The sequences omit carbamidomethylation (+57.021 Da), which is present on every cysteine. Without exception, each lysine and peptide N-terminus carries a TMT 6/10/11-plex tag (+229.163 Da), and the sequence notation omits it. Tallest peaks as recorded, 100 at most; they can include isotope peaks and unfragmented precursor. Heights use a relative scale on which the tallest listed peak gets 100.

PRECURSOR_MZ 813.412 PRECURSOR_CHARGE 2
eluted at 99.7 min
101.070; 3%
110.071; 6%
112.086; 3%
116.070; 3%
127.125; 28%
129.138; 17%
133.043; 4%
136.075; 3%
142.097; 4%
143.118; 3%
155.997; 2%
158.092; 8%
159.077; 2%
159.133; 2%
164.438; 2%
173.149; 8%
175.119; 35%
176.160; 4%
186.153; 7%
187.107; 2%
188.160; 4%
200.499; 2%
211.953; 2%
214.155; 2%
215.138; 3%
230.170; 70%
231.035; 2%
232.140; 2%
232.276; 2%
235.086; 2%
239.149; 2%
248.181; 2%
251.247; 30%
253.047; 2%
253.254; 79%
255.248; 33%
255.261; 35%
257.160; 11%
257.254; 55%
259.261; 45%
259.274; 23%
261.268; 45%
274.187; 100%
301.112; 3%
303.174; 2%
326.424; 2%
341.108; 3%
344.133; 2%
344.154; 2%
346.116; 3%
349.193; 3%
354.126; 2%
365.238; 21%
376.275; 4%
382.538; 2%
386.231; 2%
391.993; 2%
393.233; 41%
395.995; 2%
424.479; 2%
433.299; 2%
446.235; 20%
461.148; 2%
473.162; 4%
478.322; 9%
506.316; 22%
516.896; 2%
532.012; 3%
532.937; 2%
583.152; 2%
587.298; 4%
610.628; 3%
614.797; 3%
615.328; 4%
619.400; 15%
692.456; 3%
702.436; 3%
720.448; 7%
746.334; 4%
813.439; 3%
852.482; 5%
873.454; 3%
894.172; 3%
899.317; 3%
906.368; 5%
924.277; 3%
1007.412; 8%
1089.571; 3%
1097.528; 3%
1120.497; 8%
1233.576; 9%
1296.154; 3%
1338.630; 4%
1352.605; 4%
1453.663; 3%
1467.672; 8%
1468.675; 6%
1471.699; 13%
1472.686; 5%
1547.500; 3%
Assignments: 101.070 -> Imm-Q; 112.086 -> Imm-R-NH3; 127.125 -> reporter; 129.138 -> reporter; 133.043 -> Imm-C(cam); 136.075 -> Imm-Y; 158.092 -> y1-NH3+; 175.119 -> y1+; 230.170 -> intact tag; 257.160 -> y2-NH3+; 274.187 -> y2+; 301.112 -> int. GQD; 346.116 -> int. CGQ; 365.238 -> a1+; 393.233 -> b1+; 446.235 -> y4+; 478.322 -> a2+; 506.316 -> b2+; 619.400 -> b3+; 692.456 -> a4+; 702.436 -> b4-H2O+; 720.448 -> b4+; 746.334 -> y7+; 906.368 -> y8+; 1007.412 -> y9+; 1120.497 -> y10+; 1233.576 -> y11+
Best candidate: YILTCGQDGDVR
Match probability: 99%
Calculated monoisotopic mass: 1624.8082 Da | Share of listed intensity explained: 46% | Backbone bonds with an ion: 8 of 11 | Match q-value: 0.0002 | Source protein: Chromosome transmission fidelity protein 4 (MGAL_10B057352, A0A8B6GNN1) | Position in protein: 26-37

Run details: Organism(s): Mytilus galloprovincialis. For digestion, trypsin was used. MS instrument: LTQ Orbitrap Elite.